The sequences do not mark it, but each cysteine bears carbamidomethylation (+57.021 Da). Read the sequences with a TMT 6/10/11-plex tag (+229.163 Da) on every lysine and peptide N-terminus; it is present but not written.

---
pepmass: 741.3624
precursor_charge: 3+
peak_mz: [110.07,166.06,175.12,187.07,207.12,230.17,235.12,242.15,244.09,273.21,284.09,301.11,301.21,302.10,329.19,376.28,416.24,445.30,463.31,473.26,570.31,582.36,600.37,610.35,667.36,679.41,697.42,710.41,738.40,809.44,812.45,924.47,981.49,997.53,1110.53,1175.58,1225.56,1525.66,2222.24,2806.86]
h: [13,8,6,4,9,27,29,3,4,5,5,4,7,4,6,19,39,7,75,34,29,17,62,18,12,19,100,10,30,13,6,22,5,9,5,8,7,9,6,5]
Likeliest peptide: ADGPPAADGEDGQDPHSK
Conf.: almost certain
Also possible: nothing close
Modifications: only the fixed ones | Calculated monoisotopic mass: 2221.0653 Da | Error: +0.0 ppm | Intensity explained: 92% | Backbone bonds with an ion: 16 of 17 | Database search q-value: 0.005 | Species: Homo sapiens | Cleavage: one end was not made by the enzyme | Order not shown by the fragments: G12-Q13
Labelled peaks: y_1 (376.28) | y_2 (463.31) | y_3 (600.37) | y_4 (697.42) | y_5 (812.45) | y_7 (997.53) | b_1 (301.21) | b_2 (416.24) | b_3 (473.26) | b_4 (570.31) | b_5 (667.36) | b_6 (738.40) | b_7 (809.44) | b_8 (924.47) | b_9 (981.49) | b_10 (1110.53) | b_11 (1225.56) | b_14 (1525.66) | y_2-18 (445.30) | y_3-18 (582.36) | y_4-18 (679.41) | a_1 (273.21) | a_6 (710.41) | int AD (187.07) | int PH-28 (207.12) | int PH (235.12) | int QD (244.09) | int DGE-18 (284.09) | int DGQ (301.11) | int DGE (302.10) | imm(H) (110.07) | tag ion (230.17)

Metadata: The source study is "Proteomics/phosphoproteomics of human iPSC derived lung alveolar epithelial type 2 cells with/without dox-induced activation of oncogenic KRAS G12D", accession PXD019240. Sample: Homo sapiens. Recorded for this sample: strain: iPSC line with NKX2-1 GFP and SFTPC tdTomato reporters; material: iPSC-derived alveolar epithelial type 2 cells; genotype: doxycycline-inducible KRAS G12D in AAVS1; extract: whole proteome; tmt mix: doxycycline vs vehicle. Proteins were subjected to digestion with trypsin. Run on Q Exactive HF-X. Fragment m/z values are singly charged equivalents where a charge could be assigned, and as recorded otherwise.